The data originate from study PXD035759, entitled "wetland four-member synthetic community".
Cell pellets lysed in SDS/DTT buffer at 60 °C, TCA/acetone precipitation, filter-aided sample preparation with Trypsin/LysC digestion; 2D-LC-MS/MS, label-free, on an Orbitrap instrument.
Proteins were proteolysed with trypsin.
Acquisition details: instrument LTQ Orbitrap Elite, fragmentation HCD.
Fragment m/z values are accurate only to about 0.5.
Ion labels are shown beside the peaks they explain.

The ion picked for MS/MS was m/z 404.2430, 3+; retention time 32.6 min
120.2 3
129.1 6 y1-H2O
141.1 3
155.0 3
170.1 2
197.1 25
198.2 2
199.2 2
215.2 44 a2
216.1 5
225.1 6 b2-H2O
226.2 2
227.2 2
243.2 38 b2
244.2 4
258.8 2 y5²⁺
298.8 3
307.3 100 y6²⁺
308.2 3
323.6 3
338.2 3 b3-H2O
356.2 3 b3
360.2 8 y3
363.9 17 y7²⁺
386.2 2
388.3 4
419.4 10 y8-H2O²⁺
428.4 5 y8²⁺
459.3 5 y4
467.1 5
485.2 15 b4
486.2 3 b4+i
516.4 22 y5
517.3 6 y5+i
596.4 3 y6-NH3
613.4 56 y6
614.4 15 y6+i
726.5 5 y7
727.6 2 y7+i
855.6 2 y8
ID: ELLELPGVGRK
How sure: 99%
Chemical formula: C54H95N15O16 | Precursor mass error: -0.8 ppm | Matched intensity: 84% | Cleavages seen: 7 of 10 | Protein: Endonuclease III (nth, B8I392) | Residues: 111-121 | Observed mass: 1209.707 Da | Residues whose order the peaks leave open: E1-L2, G9-K11